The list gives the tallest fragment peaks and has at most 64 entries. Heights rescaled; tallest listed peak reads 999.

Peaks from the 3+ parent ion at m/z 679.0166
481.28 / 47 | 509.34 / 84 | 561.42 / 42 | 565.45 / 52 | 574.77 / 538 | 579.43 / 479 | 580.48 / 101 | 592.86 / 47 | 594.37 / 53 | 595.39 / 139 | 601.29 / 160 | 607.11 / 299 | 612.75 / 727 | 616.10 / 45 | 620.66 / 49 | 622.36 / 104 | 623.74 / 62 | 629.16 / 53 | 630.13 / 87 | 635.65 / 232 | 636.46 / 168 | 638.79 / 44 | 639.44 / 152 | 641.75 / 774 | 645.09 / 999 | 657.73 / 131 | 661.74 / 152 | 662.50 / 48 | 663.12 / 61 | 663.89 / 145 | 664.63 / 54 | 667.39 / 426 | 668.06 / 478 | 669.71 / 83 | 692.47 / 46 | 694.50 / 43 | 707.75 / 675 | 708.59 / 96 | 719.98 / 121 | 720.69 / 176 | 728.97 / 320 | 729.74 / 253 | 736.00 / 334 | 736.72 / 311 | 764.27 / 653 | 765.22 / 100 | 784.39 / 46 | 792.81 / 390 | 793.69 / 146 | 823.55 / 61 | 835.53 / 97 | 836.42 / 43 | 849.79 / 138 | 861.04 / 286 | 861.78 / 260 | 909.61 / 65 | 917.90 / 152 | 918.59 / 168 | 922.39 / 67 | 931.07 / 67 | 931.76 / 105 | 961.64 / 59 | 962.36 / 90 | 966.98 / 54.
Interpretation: LSNH(cam)ISSLFREDQIYR
Probability: 90%
Modified residues: carbamidomethylation on H4; Molecular formula: C89H139N27O28; Calculated monoisotopic mass: 2034.0283 Da; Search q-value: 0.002; Measured neutral mass: 2034.028 Da
Marked peaks: 509.34 b4+ | 579.43 y4+ | 580.48 y4+ 13C | 607.11 b10++ | 622.36 b5+ | 663.89 y10++ | 694.50 y5+ | 707.75 y11++ | 719.98 b12-H2O++ | 728.97 b12++ | 764.27 y12++ | 792.81 b13++ | 823.55 y6+ | 849.79 b14++ | 861.04 y13++ | 917.90 y14++ | 931.07 b15++

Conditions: Species sampled: Homo sapiens. Digest: trypsin. Instrument used: LTQ Orbitrap. Fragmentation used: CID. Low-resolution MS/MS; allow 0.5 m/z on fragment masses.